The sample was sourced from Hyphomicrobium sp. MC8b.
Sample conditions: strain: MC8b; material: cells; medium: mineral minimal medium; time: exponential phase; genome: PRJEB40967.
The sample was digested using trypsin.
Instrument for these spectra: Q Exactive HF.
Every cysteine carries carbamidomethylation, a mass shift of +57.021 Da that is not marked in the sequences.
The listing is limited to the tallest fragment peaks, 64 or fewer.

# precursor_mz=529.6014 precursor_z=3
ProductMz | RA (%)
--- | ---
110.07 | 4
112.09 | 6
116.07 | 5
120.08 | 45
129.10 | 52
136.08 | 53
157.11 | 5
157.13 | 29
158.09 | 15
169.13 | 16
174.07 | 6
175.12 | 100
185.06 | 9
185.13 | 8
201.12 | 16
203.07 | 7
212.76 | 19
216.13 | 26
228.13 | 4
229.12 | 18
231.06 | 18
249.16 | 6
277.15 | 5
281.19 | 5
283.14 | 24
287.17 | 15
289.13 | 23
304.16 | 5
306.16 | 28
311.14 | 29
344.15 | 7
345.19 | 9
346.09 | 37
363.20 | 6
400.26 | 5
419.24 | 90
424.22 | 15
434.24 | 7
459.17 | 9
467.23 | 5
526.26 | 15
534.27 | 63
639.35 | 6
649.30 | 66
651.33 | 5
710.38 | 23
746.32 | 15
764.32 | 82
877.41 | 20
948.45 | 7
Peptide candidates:
1. SKFYLALDDDLMR 0.99
Modified residues: none | Calculated monoisotopic mass: 1585.7810 Da | Error: +0.8 ppm | Explained intensity: 85% | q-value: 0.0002 | Neutral mass: 1585.782 Da | Residues whose order the peaks leave open: S1-K2
Fragment ions: 112.09 Imm-R-NH3, 120.08 Imm-F, 136.08 Imm-Y, 157.11 y1-H2O, 157.13 internal LA-CO, 158.09 y1-NH3, 175.12 y1, 185.13 internal LA, 201.12 internal LD-CO, 203.07 internal DD-CO, 216.13 b2, 229.12 internal LD, 231.06 internal DD, 249.16 internal YL-CO, 277.15 internal YL, 283.14 internal FY-CO, 289.13 y2-NH3, 306.16 y2, 311.14 internal FY, 344.15 internal LDD, 345.19 b3-H2O, 346.09 internal DDD, 363.20 b3, 419.24 y3, 424.22 internal FYL, 459.17 internal LDDD, 526.26 b4, 534.27 y4, 639.35 b5, 649.30 y5, 710.38 b6, 746.32 y6-H2O, 764.32 y6, 877.41 y7, 948.45 y8